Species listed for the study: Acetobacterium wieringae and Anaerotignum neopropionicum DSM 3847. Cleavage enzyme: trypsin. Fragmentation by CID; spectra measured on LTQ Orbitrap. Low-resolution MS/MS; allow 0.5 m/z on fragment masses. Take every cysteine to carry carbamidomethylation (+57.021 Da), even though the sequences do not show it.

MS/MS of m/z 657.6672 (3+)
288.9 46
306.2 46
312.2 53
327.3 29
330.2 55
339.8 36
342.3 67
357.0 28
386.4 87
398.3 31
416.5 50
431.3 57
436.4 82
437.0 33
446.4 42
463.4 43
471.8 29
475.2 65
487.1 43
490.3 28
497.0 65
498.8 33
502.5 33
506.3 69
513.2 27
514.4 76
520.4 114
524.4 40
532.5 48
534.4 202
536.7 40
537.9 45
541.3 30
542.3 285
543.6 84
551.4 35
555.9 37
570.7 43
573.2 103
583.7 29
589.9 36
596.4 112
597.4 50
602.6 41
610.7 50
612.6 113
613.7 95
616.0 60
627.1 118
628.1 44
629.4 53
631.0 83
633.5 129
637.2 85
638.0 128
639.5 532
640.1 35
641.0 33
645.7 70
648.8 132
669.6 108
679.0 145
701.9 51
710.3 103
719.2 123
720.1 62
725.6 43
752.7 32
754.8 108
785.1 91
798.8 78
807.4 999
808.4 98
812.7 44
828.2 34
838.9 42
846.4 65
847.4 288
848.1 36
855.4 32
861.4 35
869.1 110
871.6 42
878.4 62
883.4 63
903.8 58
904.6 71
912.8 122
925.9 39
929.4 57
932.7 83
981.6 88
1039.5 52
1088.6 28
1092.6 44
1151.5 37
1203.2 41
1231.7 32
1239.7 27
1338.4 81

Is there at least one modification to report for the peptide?
Negative.

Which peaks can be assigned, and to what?
- 534.4: y_5
- 633.5: y_6 +V
- 861.4: y_8 +EV
- 932.7: y_9 +A
- 573.2: y_11²⁺ +NV
- 638.0: y_12²⁺ +E
- 807.4: y_15²⁺ +PLE
- 1039.5: b_9
- 520.4: b_9²⁺
- 1239.7: b_11 +AE
- 669.6: b_12²⁺ +V
- 719.2: b_13²⁺ +V
- 754.8: b_14²⁺ +A
- 847.4: b_16²⁺ +NA
- 710.3: b_13-H2O²⁺
- 330.2: a_3

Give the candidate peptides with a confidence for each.
EDLPLEENVAEVVANAMK, very high